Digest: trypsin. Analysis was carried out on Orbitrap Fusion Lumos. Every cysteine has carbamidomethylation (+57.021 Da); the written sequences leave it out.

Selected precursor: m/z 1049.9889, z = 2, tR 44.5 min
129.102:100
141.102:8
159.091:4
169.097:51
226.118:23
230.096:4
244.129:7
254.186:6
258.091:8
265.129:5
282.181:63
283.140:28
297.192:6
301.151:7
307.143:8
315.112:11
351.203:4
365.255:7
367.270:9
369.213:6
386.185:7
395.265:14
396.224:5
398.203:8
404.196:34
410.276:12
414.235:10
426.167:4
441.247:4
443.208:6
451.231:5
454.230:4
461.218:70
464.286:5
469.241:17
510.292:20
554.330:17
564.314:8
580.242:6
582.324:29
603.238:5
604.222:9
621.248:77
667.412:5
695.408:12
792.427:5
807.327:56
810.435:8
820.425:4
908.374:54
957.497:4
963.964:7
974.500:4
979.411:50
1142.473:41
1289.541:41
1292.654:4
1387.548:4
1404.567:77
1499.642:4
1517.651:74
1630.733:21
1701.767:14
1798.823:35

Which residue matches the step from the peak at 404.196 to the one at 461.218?
The step is 57.022; glycine (G) has residue mass 57.021 and matches it.

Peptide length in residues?
Length: 18 residues.

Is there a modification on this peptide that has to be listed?
Modifications to report: none.

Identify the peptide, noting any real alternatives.
1. GDKPAIIDFYATWCGPCK [99%]

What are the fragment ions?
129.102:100 y1-H2O
141.102:8 int. PA-CO
159.091:4 immonium W
169.097:51 int. PA
226.118:23 ?
230.096:4 int. PC-CO
244.129:7 int. DK
254.186:6 ?
258.091:8 int. PC
265.129:5 ?
282.181:63 int. PAI
283.140:28 b3-H2O
297.192:6 int. KPA
301.151:7 b3
307.143:8 y2
315.112:11 int. CGP
351.203:4 ?
365.255:7 ?
367.270:9 ?
369.213:6 ?
386.185:7 y3-H2O
395.265:14 int. PAII
396.224:5 ?
398.203:8 b4
404.196:34 y3
410.276:12 int. KPAI
414.235:10 ?
426.167:4 int. DFY
441.247:4 a5
443.208:6 y4-H2O
451.231:5 b5-H2O
454.230:4 ?
461.218:70 y4
464.286:5 ?
469.241:17 b5
510.292:20 int. PAIID
554.330:17 a6
564.314:8 b6-H2O
580.242:6 ?
582.324:29 b6
603.238:5 ?
604.222:9 y5-NH3
621.248:77 y5
667.412:5 a7
695.408:12 b7
792.427:5 b8-H2O
807.327:56 y6
810.435:8 b8
820.425:4 ?
908.374:54 y7
957.497:4 b9
963.964:7 y16^2+
974.500:4 ?
979.411:50 y8
1142.473:41 y9
1289.541:41 y10
1292.654:4 b12
1387.548:4 y11-NH3
1404.567:77 y11
1499.642:4 y12-H2O
1517.651:74 y12
1630.733:21 y13
1701.767:14 y14
1798.823:35 y15

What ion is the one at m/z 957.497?
The ion observed at m/z 957.497 is b9. It represents the first 9 residues (GDKPAIIDF), charge 1+.

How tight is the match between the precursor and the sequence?
The calculated m/z equals 1049.9899; accordingly, the error equals -0.9 ppm.